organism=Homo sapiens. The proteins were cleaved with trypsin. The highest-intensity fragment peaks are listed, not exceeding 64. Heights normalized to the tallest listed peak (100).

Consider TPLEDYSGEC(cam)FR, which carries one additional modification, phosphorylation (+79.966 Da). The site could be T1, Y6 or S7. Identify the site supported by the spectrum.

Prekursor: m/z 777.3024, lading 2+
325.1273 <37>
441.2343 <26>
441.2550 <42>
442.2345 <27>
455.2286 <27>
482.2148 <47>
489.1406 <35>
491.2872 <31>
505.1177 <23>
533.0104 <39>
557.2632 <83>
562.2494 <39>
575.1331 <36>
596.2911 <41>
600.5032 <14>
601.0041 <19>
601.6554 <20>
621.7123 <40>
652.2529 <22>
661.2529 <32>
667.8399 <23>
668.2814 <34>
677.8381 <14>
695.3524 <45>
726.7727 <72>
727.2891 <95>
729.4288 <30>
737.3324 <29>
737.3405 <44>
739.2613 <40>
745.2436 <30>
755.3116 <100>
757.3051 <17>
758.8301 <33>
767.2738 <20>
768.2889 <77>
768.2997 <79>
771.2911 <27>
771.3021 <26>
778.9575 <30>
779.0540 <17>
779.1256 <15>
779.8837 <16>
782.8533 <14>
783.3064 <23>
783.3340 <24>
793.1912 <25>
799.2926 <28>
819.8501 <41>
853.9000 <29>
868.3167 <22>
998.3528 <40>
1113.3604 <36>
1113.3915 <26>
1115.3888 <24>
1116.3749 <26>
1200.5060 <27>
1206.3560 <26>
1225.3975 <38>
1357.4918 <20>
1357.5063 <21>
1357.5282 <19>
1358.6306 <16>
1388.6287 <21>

Ion evidence (y6+ at 755.3116 and b6+ at 799.2926) fits Y6, not S7. Checked against y9++ at 621.7123, y11++ at 726.7727 and y7+ at 998.3528: Y6 fits, no fit for T1. Site: Y6. Peptide: TPLEDY(ph)SGEC(cam)FR.

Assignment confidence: 0.99
Peak identities: y3+ at 482.2148, y5+ at 668.2814, y6+ at 755.3116, y7+ at 998.3528, y8+ at 1113.3604, y9++ at 621.7123, y11++ at 726.7727, b4+ at 441.2343, b6+ at 799.2926, y9-NH3+ at 1225.3975, b7-H2O+ at 868.3167, a6+ at 771.2911, precursor-H2O++ at 768.2997